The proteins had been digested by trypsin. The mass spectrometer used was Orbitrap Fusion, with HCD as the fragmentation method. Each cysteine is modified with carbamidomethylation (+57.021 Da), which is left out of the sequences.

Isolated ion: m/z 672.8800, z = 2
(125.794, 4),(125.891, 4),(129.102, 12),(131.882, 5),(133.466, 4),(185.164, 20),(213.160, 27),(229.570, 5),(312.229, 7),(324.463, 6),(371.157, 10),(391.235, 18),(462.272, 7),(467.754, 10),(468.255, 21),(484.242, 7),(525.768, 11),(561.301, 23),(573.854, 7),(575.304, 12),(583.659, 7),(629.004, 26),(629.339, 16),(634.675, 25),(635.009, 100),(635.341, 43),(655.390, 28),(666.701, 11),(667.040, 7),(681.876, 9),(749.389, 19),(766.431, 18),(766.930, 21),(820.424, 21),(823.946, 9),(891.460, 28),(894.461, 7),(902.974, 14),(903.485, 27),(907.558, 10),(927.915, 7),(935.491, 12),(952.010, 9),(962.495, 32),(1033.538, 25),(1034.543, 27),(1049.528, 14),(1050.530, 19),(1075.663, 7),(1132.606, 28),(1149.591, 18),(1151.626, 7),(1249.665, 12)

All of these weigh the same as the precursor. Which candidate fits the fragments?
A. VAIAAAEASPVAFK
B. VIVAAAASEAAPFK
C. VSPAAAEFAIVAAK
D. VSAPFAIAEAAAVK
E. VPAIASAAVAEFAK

VIVAAAASEAAPFK, labeled B.

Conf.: very strong, 99%
Interpreted peaks: y1-H2O at 129.102, a2 at 185.164, b2 at 213.160, b3 at 312.229, y3 at 391.235, y4 at 462.272, y7 at 749.389, y8 at 820.424, y9 at 891.460, y10 at 962.495, y11 at 1033.538, y11 M+1 at 1034.543, y12 at 1132.606